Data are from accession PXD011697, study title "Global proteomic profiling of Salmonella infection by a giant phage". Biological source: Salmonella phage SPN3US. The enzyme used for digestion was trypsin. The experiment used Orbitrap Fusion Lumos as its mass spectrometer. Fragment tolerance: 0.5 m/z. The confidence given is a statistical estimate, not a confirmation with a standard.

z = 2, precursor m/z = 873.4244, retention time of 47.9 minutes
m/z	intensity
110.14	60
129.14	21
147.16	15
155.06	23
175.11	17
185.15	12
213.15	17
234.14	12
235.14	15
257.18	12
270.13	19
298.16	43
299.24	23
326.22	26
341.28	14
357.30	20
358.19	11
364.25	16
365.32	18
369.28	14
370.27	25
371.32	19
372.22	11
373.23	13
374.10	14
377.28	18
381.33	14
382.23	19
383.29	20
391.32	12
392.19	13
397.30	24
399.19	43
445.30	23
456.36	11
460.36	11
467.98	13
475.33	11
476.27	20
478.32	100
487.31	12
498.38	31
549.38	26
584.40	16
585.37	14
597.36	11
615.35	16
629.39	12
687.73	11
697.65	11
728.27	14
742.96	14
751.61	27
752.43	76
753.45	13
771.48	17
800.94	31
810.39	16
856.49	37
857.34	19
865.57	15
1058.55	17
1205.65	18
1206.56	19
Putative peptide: FPHC[Carbamidomethyl]FSAEGEARPLK
How sure: fairly confident, 90%
Mods: carbamidomethylation on C4; Calculated monoisotopic mass: 1744.8355 Da; Error: -0.7 ppm; Matched intensity: 14%; Bond coverage: 5 of 14; Observed mass: 1744.834 Da; Residues whose order the peaks leave open: F1-P2, C4-E10, A11-R12, P13-L14
Identified fragments: 110.14 -> imm(H) | 129.14 -> y1-18 | 147.16 -> y1 | 357.30 -> y3 | 364.25 -> b3-18 | 382.23 -> b3 | 584.40 -> y5 | 751.61 -> y13^2